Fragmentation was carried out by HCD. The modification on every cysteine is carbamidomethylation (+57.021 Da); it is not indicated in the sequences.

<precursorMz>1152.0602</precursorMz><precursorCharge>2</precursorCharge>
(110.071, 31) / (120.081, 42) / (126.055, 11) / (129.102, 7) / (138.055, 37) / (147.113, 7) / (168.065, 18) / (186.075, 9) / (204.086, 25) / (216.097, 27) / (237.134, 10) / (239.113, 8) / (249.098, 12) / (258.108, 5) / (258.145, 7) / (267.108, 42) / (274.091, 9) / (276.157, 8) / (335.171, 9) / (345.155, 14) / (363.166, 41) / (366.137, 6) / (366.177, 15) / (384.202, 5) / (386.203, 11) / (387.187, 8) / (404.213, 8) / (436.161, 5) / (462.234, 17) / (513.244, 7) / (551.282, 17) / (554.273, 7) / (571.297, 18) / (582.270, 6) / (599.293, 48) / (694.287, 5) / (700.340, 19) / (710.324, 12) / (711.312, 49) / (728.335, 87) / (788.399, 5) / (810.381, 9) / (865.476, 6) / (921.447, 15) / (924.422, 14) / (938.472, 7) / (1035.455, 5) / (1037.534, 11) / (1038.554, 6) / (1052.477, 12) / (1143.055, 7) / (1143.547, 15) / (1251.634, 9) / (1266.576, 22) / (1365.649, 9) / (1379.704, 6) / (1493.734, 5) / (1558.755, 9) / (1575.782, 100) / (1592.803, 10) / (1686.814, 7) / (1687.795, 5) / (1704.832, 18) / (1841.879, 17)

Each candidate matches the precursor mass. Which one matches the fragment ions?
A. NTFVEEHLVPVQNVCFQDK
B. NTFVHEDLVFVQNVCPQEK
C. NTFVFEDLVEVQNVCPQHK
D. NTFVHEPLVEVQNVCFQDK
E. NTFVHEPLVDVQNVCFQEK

The answer is E.

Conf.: 0.99
Fragment ions:
immonium H: 110.07
immonium F: 120.08
y1-H2O: 129.10
y1: 147.11
b2: 216.10
VH internal: 237.13
HE-CO internal: 239.11
HE-H2O internal: 249.10
QE internal: 258.11
y2-H2O: 258.15
HE internal: 267.11
y2: 276.16
a3: 335.17
b3-H2O: 345.16
b3: 363.17
VHE internal: 366.18
FVH internal: 384.20
y3-H2O: 386.20
y3-NH3: 387.19
y3: 404.21
CFQ internal: 436.16
b4: 462.23
FVHE internal: 513.24
y4: 551.28
a5: 571.30
b5-NH3: 582.27
b5: 599.29
y5-NH3: 694.29
a6: 700.34
b6-H2O: 710.32
y5: 711.31
b6: 728.34
y13^2: 788.40
y6: 810.38
y15^2: 921.45
y7: 924.42
b8: 938.47
y8-NH3: 1035.46
b9: 1037.53
y8: 1052.48
parent-H2O^2: 1143.06
parent-NH3^2: 1143.55
b11: 1251.63
y10: 1266.58
y11: 1365.65
b12: 1379.70
b13: 1493.73
y13-NH3: 1558.76
y13: 1575.78
b14: 1592.80
y14-H2O: 1686.81
y14-NH3: 1687.80
y14: 1704.83
y15: 1841.88